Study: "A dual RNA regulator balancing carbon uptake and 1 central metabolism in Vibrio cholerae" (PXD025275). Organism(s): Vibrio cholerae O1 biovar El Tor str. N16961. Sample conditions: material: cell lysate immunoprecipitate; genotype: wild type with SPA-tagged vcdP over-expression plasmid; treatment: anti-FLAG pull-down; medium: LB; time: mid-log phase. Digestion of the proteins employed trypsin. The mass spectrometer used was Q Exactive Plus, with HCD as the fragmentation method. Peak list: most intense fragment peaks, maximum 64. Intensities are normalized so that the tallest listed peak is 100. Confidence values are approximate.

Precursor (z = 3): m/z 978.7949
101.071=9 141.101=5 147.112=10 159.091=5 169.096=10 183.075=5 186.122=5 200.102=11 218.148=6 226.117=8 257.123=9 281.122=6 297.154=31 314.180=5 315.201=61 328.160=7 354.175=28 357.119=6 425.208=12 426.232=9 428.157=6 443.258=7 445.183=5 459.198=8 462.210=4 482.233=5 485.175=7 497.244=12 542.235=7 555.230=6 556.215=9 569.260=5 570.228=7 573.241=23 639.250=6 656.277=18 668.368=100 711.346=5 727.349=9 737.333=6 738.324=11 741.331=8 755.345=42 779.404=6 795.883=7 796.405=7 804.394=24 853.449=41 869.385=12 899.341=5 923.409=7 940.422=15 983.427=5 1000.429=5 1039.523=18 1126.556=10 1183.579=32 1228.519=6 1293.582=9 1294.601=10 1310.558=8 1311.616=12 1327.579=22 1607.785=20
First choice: AQQGGMPAQGGMNVPAQQGSWGQPQQPAK
Reliability: 0.99
Molecular formula: C123H192N40O40S2
Calculated mass: 2933.3661 Da
Precursor mass error: -1.1 ppm
Bond coverage: 17 of 28
From protein: Single-stranded DNA-binding protein (ssb, Q9KUW2)
Protein positions: 118-146
Protein's organism: Vibrio cholerae
Measured neutral mass: 2933.363 Da
Order taken from the database: A1-Q2, G4-M6, P7-A8, M12-N13, P15-Q18, G22-Q23, P24-Q25
Assignments: 147.112 -> y1, 218.148 -> y2, 315.201 -> y3, 443.258 -> y4, 668.368 -> y6, 853.449 -> y8, 1039.523 -> y9, 1126.556 -> y10, 1183.579 -> y11, 1607.785 -> y15, 804.394 -> y15²⁺, 200.102 -> b2, 328.160 -> b3, 573.241 -> b6, 741.331 -> b8, 869.385 -> b9, 983.427 -> b11, 1228.519 -> b13, 1327.579 -> b14, 426.232 -> y4-NH3, 779.404 -> y7-NH3, 1294.601 -> y12-NH3, 711.346 -> y13-H2O²⁺, 795.883 -> y15-NH3²⁺, 183.075 -> b2-NH3, 555.230 -> b6-H2O, 556.215 -> b6-NH3, 1310.558 -> b14-NH3, 141.101 -> int PA-CO, 169.096 -> int PA, 226.117 -> int QP, 257.123 -> int QQ, 297.154 -> int PAQ, 354.175 -> int QPQ, 425.208 -> int PAQQ, 459.198 -> int QGSW, 482.233 -> int QPQQ, 542.235 -> int PAQGGM, 569.260 -> int PAQQGS, 101.071 -> Q immonium, 159.091 -> W immonium